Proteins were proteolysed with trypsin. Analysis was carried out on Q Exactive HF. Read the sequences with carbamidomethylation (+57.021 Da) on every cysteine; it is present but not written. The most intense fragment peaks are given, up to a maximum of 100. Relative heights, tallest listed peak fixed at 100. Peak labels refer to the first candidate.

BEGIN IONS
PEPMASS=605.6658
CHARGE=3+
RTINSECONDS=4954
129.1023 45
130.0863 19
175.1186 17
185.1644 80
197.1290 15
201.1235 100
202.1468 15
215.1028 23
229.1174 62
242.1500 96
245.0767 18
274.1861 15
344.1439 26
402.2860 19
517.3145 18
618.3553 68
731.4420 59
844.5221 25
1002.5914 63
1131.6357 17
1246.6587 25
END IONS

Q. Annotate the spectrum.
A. 402.29 y3; 517.31 y4; 618.36 y5; 731.44 y6; 844.52 y7; 1002.59 y9; 1131.64 y10; 1246.66 y11; 242.15 b3; 129.10 y1-H2O; 130.09 y1-NH3; 201.12 internal DL-CO; 215.10 internal VD; 229.12 internal DL; 245.08 internal DE; 344.14 internal DLD

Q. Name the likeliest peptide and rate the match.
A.
1) GALVDLDEGTLLTDRVK 99%